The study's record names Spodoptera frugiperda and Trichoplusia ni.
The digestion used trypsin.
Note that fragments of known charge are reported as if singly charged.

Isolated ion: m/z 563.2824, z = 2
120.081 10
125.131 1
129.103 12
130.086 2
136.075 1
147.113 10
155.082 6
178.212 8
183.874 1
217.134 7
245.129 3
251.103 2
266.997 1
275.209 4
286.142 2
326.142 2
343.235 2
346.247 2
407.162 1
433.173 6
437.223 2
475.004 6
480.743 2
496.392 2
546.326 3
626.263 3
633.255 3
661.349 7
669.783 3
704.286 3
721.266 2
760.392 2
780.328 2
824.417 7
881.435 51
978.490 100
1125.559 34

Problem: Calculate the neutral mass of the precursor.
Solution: The m/z less the proton mass (1.00728), all multiplied by 2, is 1124.550 Da.

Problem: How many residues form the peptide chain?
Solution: 10 residues long.

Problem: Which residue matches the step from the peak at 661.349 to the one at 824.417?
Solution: The step is 163.068; tyrosine (Y) has residue mass 163.063 and matches it.

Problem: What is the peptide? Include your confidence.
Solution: {"FPGYDAEAKK": "99%"}

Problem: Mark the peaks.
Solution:
120.081,imm. F
129.103,y1-H2O
130.086,y1-NH3
136.075,imm. Y
147.113,y1
155.082,internal-PG
217.134,a2
245.129,b2
275.209,y2
346.247,y3
433.173,internal-PGYD
480.743,y9-H2O^2
546.326,y5
633.255,b6-H2O
661.349,y6
780.328,b7
824.417,y7
881.435,y8
978.490,y9
1125.559,precursor

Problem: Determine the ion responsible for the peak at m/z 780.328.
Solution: m/z 780.328, ion b7, the first 7 residues (FPGYDAE), charge 1+.

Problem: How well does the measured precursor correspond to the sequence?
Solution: Error 0.0 ppm vs. calculated m/z 563.2824.

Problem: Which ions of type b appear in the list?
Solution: b2 and b7.